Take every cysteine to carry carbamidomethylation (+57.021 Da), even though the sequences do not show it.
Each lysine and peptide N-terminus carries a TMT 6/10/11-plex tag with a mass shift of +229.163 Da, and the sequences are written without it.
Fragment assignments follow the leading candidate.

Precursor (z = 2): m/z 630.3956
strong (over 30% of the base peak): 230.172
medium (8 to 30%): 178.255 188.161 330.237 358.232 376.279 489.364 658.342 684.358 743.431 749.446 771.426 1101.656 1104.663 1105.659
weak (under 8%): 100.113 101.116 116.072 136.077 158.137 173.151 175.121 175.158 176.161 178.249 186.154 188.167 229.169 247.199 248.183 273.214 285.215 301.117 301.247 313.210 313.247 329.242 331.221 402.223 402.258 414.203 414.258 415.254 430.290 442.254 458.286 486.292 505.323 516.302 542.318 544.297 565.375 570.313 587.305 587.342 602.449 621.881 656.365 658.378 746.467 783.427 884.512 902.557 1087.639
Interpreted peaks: 230.172 whole tag | 301.117 int GEN | 330.237 a1 | 358.232 b1 | 376.279 y1 | 414.203 int GENL | 415.254 b2 | 489.364 y2 | 516.302 a3 | 544.297 b3 | 602.449 y3 | 621.881 precursor-NH3^2 | 658.342 b4 | 743.431 a5 | 771.426 b5 | 884.512 b6 | 902.557 y6
Sequences that fit:
1. QGENLLK (prob. 0.80)
2. QGENLIK (prob. 0.15)
Neutral mass: 1258.777 Da

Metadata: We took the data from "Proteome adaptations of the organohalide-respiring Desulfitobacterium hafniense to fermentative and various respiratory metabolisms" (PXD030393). The sample comes from Desulfitobacterium hafniense DCB-2. Conditions of this sample: strain: DCB-2; material: cells; extract: OFF-Gel peptide fraction; fraction: 06. Cleavage enzyme: trypsin. MS/MS on Orbitrap Fusion Lumos, fragmentation by HCD.